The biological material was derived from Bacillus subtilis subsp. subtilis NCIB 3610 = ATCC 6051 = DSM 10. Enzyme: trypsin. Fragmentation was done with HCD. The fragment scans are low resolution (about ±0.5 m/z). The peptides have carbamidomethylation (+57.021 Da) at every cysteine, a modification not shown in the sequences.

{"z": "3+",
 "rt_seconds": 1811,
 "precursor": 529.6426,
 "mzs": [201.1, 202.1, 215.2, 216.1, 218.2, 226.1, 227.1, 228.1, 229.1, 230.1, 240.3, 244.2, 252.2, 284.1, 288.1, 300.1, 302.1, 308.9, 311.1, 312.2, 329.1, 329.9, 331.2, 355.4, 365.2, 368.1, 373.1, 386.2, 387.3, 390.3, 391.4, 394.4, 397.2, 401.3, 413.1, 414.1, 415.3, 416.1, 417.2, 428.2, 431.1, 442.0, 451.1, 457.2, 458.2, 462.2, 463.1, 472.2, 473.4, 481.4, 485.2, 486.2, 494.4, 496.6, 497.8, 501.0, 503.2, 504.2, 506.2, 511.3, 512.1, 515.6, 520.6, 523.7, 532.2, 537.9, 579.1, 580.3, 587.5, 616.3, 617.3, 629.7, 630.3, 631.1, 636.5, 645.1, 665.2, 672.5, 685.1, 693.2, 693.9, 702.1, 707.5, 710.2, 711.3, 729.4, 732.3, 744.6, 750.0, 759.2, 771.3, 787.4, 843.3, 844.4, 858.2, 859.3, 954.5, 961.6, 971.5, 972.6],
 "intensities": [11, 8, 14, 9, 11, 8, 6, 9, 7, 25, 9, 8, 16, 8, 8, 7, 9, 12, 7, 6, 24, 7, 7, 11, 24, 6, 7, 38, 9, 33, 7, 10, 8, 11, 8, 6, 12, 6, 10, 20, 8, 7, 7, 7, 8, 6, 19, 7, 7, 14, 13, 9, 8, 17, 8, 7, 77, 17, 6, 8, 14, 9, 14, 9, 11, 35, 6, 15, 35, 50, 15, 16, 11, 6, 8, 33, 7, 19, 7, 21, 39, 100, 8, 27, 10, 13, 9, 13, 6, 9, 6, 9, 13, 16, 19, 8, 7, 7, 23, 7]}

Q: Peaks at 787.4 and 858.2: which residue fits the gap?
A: The difference is 70.8, which corresponds to alanine (A), residue mass 71.0.

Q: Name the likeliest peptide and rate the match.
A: VTKVEDDALILSKR
How sure: 99%

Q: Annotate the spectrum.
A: 201.1 b2, 311.1 b3-H2O, 329.1 b3, 390.3 y3, 391.4 y3 isotope, 394.4 b7^2, 428.2 b4, 458.2 y8^2, 485.2 y4-H2O, 503.2 y4, 504.2 y4 isotope, 523.7 precursor-H2O^3, 580.3 y10^2, 616.3 y5, 617.3 y5 isotope, 629.7 y11^2, 693.9 y12^2, 729.4 y6, 744.6 y13^2, 787.4 b7, 858.2 b8, 859.3 b8 isotope, 971.5 b9, 972.6 b9 isotope

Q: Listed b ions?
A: b2, b3, b4, b7, b8 and b9.

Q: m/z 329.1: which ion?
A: At m/z 329.1 the ion is b3, which denotes the first 3 residues (VTK), charge 1+.